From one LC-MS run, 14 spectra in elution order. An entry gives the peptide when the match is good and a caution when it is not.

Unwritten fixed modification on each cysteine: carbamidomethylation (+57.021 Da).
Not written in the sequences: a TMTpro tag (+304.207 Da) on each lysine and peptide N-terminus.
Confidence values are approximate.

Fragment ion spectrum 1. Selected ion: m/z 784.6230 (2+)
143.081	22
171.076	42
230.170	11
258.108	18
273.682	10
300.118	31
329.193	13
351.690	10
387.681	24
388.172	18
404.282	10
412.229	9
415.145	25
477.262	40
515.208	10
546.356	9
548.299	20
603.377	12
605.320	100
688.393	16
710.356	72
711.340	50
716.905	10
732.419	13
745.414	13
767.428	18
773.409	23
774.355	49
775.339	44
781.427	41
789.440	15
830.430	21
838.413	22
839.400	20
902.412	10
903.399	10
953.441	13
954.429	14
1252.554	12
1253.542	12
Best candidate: unknown

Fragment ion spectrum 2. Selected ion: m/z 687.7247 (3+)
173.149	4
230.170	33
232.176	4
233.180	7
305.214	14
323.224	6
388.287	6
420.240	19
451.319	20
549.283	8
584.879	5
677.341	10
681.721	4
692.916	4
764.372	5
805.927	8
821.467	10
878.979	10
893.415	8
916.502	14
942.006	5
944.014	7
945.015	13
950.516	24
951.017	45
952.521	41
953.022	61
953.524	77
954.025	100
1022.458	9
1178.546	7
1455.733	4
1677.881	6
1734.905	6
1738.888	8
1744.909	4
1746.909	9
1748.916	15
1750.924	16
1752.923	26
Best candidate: CDPESEKKR, tentative; else DCPESEKKR, doubtful
Two adjacent residues could be the other way round.
Identified fragments, taking the likeliest candidate:
173.149	4	none
230.170	33	none
232.176	4	none
233.180	7	none
305.214	14	intact tag
323.224	6	none
388.287	6	none
420.240	19	none
451.319	20	none
549.283	8	none
584.879	5	y4 2+
677.341	10	none
681.721	4	precursor-H2O 3+
692.916	4	y6 2+
764.372	5	none
805.927	8	none
821.467	10	none
878.979	10	none
893.415	8	none
916.502	14	none
942.006	5	none
944.014	7	b8 2+
945.015	13	none
950.516	24	none
951.017	45	none
952.521	41	none
953.022	61	none
953.524	77	none
954.025	100	none
1022.458	9	none
1178.546	7	none
1455.733	4	none
1677.881	6	none
1734.905	6	none
1738.888	8	none
1744.909	4	none
1746.909	9	none
1748.916	15	none
1750.924	16	none
1752.923	26	none

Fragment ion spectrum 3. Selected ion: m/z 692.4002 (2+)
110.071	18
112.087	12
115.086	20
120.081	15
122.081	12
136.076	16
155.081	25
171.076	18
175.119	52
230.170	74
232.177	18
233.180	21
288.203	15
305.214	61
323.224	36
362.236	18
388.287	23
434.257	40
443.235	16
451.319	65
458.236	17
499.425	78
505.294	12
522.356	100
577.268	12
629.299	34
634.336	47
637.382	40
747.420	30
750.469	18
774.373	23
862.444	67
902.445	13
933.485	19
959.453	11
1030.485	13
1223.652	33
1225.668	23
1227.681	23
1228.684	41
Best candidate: AEEIDAK, leaning
Identified fragments:
110.071	18	none
112.087	12	none
115.086	20	none
120.081	15	none
122.081	12	none
136.076	16	none
155.081	25	none
171.076	18	none
175.119	52	none
230.170	74	none
232.177	18	none
233.180	21	none
288.203	15	none
305.214	61	intact tag
323.224	36	none
362.236	18	none
388.287	23	none
434.257	40	none
443.235	16	none
451.319	65	y1
458.236	17	none
499.425	78	none
505.294	12	b2
522.356	100	y2
577.268	12	none
629.299	34	none
634.336	47	b3
637.382	40	y3
747.420	30	b4
750.469	18	y4
774.373	23	none
862.444	67	b5
902.445	13	none
933.485	19	b6
959.453	11	none
1030.485	13	none
1223.652	33	none
1225.668	23	none
1227.681	23	none
1228.684	41	none

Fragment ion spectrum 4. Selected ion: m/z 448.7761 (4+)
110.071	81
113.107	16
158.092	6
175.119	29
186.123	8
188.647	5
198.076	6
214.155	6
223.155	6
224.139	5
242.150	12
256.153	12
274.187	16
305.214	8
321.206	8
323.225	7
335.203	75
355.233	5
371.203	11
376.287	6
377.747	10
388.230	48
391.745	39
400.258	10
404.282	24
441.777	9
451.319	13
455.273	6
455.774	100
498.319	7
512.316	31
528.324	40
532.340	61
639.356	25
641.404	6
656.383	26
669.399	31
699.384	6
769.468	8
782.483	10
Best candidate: unassigned

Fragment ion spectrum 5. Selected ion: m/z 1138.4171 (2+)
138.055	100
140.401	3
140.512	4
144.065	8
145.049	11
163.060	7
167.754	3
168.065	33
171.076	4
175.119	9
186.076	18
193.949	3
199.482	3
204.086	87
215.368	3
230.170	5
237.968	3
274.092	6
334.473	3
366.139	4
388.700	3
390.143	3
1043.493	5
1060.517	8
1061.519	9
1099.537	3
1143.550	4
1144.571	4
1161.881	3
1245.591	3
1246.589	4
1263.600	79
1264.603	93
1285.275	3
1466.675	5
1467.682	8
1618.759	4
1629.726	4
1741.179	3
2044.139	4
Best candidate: unidentified

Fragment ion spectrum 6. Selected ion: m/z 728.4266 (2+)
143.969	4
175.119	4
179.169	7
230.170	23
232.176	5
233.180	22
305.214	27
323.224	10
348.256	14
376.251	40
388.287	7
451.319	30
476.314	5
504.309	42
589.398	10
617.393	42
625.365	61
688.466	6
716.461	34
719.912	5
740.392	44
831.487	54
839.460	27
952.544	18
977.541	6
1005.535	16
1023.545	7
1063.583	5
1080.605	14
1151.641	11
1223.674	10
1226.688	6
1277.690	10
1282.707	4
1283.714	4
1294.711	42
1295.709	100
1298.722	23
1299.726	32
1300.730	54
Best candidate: AQIQEMK, doubtful; else AQLQEMK, doubtful
Mass alone cannot separate the I and L versions.
Identified fragments, taking the likeliest candidate:
143.969	4	none
175.119	4	none
179.169	7	none
230.170	23	none
232.176	5	none
233.180	22	none
305.214	27	intact tag
323.224	10	none
348.256	14	a1
376.251	40	b1
388.287	7	none
451.319	30	y1
476.314	5	a2
504.309	42	b2
589.398	10	a3
617.393	42	b3
625.365	61	none
688.466	6	none
716.461	34	none
719.912	5	precursor-NH3 2+
740.392	44	none
831.487	54	none
839.460	27	y4
952.544	18	y5
977.541	6	a6
1005.535	16	b6
1023.545	7	none
1063.583	5	y6-NH3
1080.605	14	y6
1151.641	11	none
1223.674	10	none
1226.688	6	none
1277.690	10	none
1282.707	4	none
1283.714	4	none
1294.711	42	none
1295.709	100	none
1298.722	23	none
1299.726	32	none
1300.730	54	none

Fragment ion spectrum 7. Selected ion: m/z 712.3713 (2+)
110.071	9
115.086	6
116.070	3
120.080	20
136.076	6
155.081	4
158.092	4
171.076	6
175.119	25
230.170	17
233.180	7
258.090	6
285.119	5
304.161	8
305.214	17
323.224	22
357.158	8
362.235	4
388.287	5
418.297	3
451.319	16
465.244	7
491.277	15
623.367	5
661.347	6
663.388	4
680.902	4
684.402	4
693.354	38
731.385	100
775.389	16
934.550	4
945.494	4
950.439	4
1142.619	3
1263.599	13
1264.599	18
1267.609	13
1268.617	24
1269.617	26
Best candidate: no confident match

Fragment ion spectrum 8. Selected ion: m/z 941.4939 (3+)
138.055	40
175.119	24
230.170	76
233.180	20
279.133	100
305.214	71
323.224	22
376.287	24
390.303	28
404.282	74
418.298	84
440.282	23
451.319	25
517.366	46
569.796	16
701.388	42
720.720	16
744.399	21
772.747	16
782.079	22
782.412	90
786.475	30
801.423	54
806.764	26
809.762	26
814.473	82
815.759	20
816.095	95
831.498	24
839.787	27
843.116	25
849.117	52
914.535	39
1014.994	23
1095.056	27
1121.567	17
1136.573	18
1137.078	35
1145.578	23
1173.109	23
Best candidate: not identified

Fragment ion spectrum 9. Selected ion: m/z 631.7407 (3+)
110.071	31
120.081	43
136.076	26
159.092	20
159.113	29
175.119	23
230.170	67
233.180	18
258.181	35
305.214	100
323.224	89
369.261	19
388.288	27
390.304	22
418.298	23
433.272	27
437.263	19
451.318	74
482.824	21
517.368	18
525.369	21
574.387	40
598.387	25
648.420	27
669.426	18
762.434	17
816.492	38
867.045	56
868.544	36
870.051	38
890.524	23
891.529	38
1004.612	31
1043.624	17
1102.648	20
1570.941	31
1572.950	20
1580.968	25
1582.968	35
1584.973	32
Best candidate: KIGGIFAFK, confident
Precursor error: -3.5 ppm
Identified fragments:
110.071	31	none
120.081	43	imm(F)
136.076	26	none
159.092	20	none
159.113	29	none
175.119	23	none
230.170	67	none
233.180	18	none
258.181	35	none
305.214	100	intact tag
323.224	89	none
369.261	19	b1 2+
388.288	27	none
390.304	22	none
418.298	23	none
433.272	27	none
437.263	19	none
451.318	74	y1
482.824	21	b4 2+
517.368	18	none
525.369	21	none
574.387	40	none
598.387	25	y2
648.420	27	b7 2+
669.426	18	y3
762.434	17	none
816.492	38	y4
867.045	56	none
868.544	36	none
870.051	38	none
890.524	23	none
891.529	38	none
1004.612	31	none
1043.624	17	y7
1102.648	20	none
1570.941	31	none
1572.950	20	none
1580.968	25	none
1582.968	35	none
1584.973	32	none

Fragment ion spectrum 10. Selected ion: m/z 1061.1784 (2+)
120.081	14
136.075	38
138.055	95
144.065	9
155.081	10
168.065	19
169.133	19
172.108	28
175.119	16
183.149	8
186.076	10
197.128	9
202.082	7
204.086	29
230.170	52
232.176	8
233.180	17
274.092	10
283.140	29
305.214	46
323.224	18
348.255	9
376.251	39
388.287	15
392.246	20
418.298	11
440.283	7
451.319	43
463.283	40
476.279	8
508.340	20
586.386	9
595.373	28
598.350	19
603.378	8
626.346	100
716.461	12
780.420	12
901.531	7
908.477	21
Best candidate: no peptide assigned

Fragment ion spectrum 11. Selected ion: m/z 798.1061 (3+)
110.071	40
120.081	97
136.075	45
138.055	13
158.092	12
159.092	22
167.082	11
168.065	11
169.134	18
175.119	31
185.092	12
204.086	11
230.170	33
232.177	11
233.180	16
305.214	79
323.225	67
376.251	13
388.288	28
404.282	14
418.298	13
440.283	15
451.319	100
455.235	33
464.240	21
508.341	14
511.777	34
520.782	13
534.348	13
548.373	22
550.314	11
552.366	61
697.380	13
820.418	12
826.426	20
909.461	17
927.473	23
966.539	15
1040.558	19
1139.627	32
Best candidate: STGFETLVVTSEDGITK, confident
Precursor error: -2.7 ppm
Identified fragments:
110.071	40	none
120.081	97	imm(F)
136.075	45	none
138.055	13	none
158.092	12	none
159.092	22	none
167.082	11	none
168.065	11	none
169.134	18	none
175.119	31	none
185.092	12	none
204.086	11	none
230.170	33	none
232.177	11	none
233.180	16	none
305.214	79	intact tag
323.225	67	none
376.251	13	none
388.288	28	none
404.282	14	none
418.298	13	none
440.283	15	none
451.319	100	y1
455.235	33	none
464.240	21	none
508.341	14	none
511.777	34	none
520.782	13	none
534.348	13	none
548.373	22	none
550.314	11	b3
552.366	61	y2
697.380	13	b4
820.418	12	none
826.426	20	b5
909.461	17	b6-H2O
927.473	23	b6
966.539	15	y6
1040.558	19	b7
1139.627	32	b8

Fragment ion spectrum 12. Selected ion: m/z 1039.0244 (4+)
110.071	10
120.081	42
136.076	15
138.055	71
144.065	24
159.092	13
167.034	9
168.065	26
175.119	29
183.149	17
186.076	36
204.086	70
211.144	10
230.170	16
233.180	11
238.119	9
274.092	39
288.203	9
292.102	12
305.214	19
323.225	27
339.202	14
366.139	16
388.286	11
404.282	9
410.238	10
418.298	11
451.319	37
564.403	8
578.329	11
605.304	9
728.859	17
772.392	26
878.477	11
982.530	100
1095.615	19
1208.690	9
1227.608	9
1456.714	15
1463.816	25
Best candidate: none found

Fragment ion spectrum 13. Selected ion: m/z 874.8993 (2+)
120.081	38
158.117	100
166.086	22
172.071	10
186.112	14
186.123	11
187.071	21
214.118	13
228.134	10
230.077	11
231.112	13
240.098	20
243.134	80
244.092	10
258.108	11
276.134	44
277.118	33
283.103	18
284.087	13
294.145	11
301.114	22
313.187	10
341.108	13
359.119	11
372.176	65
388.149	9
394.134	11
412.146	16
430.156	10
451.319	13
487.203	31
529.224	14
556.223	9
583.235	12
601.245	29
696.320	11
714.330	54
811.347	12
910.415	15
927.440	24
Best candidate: unidentified

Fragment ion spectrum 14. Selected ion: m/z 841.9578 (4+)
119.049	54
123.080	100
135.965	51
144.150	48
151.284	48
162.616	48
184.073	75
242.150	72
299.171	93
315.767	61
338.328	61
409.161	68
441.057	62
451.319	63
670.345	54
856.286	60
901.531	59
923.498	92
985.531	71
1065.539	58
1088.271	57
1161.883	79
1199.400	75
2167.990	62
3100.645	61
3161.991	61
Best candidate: no reliable match

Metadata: The sample comes from Homo sapiens. The protease used was trypsin. Spectra were recorded on Orbitrap Exploris 480 using HCD fragmentation.